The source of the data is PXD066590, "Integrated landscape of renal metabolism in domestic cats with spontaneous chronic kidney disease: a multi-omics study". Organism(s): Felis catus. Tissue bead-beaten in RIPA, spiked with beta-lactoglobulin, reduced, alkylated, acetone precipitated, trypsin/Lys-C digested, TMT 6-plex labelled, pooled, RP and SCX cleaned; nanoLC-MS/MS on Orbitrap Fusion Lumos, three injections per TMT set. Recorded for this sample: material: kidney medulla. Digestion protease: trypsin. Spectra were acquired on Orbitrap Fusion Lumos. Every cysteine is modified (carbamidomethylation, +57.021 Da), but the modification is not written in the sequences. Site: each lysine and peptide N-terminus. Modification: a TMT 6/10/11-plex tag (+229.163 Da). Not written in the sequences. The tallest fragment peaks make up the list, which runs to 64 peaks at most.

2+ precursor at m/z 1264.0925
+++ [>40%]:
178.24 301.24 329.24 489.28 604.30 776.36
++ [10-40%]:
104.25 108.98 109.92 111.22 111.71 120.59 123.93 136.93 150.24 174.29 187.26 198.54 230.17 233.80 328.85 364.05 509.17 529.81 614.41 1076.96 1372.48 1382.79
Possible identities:
1. VWTSGQVEEYDLDGDDINSR: 0.60
2. another sequence or form: 0.40
Neutral mass: 2526.170 Da
Peak labels: 230.17: whole tag; 301.24: a1; 329.24: b1; 489.28: y4; 604.30: y5; 776.36: y7